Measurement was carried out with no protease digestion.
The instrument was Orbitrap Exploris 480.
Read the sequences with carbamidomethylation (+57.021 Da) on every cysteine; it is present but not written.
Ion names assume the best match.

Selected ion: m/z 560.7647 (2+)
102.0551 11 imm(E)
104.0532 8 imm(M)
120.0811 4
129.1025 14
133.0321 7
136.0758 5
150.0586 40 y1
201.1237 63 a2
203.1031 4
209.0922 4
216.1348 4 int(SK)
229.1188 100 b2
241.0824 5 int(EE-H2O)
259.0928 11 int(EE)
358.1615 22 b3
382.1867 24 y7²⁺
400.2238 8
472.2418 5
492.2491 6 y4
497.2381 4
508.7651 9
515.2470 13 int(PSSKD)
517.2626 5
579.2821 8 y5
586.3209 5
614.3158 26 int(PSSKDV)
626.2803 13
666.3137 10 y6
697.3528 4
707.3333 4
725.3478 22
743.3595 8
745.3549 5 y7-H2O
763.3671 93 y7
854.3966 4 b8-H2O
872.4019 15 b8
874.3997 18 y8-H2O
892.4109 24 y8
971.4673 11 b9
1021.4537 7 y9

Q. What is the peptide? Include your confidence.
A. VEEPSSKDVM
Match confidence: 99%

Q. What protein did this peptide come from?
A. Chromogranin-A (CHGA, P10645), residues 121 to 130.

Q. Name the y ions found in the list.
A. y1, y4, y5, y6, y7, y8 and y9.